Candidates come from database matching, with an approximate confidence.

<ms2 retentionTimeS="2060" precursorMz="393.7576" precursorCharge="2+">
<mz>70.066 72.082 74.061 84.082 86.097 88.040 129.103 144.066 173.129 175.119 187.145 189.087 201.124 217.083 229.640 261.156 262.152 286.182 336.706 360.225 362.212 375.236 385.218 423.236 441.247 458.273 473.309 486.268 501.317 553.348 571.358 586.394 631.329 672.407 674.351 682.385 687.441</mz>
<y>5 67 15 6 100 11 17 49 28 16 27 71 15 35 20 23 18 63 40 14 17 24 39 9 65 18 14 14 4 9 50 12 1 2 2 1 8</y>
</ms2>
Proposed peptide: VTILVNK
Chance of being right: 0.99
Other possibilities: n/a
Elemental formula: C36H67N9O10 | Mass error: -0.6 ppm | Matched intensity: 34% | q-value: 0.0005 | Source protein: Polyadenylate-binding protein 2, putative (PF3D7_0923900, Q8I2R8) | Position in protein: 100-106 | Organism: Plasmodium falciparum | Precursor neutral mass: 785.501 Da | Order not fixed by the main ion series: N6-K7
Peak labels: 86.097 is L/I immonium, 72.082 is V immonium, 173.129 is a2, 261.156 is y2, 129.103 is y1-H2O, 201.124 is b2, 74.061 is T immonium, 473.309 is y4, 360.225 is y3, 586.394 is y5, 687.441 is y6, 84.082 is K-NH3 immonium

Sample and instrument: The sample originates from Plasmodium falciparum 3D7. Sample conditions: strain: 3D7. Digestion was done with trypsin. Acquisition details: instrument Q Exactive HF-X, fragmentation HCD.